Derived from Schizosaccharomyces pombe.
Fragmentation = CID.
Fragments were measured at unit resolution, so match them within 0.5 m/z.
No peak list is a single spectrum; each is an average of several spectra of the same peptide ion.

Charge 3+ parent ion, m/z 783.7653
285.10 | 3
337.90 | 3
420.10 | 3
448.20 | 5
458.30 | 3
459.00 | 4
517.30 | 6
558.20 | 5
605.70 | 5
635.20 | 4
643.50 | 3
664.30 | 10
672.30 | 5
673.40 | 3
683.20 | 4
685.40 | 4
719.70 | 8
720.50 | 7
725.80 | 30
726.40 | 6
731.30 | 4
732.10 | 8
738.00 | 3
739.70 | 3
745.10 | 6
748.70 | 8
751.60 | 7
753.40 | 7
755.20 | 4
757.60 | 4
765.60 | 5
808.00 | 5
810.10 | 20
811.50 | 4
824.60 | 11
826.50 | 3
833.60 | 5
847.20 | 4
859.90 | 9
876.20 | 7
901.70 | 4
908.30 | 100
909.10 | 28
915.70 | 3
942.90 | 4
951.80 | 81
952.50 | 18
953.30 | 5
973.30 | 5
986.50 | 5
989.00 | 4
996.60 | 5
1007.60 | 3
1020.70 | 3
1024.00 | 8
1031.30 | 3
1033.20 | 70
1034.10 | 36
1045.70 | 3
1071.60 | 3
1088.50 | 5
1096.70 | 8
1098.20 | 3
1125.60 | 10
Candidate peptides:
- VGQYSPVGAYLAIDEIVSIAKR | near certain, 99%
Mods: none
Calculated mass: 2348.2740 Da
Protein: Pyruvate carboxylase (pyr1, Q9UUE1)
Position in protein: 85-106
Organism: Schizosaccharomyces pombe
Assigned peaks: 915.70: y8, 664.30: y12++, 810.10: y15++, 859.90: y16++, 908.30: y17++, 951.80: y18++, 1033.20: y19++, 732.10: y20+++, 285.10: b3, 448.20: b4, 731.30: b7, 1125.60: y21++ or y10-H2O